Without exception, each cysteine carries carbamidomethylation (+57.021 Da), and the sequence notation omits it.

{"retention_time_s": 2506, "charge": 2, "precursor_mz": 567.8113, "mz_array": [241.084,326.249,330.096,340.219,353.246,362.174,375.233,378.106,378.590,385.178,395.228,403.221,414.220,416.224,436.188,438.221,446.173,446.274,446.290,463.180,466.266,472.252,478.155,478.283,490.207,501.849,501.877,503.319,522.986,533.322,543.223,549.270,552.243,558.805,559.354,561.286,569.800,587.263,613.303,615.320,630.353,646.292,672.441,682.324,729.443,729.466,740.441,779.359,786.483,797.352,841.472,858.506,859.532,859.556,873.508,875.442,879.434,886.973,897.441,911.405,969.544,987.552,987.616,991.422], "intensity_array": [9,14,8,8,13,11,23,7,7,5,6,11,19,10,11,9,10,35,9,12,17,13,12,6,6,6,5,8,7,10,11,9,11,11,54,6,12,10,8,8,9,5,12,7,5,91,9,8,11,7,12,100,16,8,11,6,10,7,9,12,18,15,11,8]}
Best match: FEEGLLASLR [99%]
PTMs: none
Elemental formula: C51H83N13O16
Error: -0.0 ppm
Bonds covered: 7 of 9
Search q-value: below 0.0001
Protein: ATP synthase subunit alpha (atpA, Q57B86)
Order not fixed by the main ion series: S8-R10
Ion assignments: 375.233 [y3+ +SLR]; 446.274 [y4+ +A]; 559.354 [y5+ +L]; 672.441 [y6+ +L]; 729.466 [y7+ +G]; 858.506 [y8+ +E]; 987.552 [y9+ +E]; 463.180 [b4+]; 841.472 [y8-NH3+]; 969.544 [y9-H2O+]; 558.805 [parent-H2O++]

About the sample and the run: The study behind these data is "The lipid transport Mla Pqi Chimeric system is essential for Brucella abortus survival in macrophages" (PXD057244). Derived from Brucella abortus. Cells lysed with DDM buffer and sonicated; avidin blocking; MpcA-StrepTag affinity purification on MagStrep XT beads; FASP tryptic digestion; LC-MS/MS on a timsTOF Pro. Sample details: material: cell lysate; extract: Strep-tag affinity pull-down of MpcA (MagStrep XT beads). Proteolytic enzyme: trypsin. Analysis was carried out on timsTOF Pro.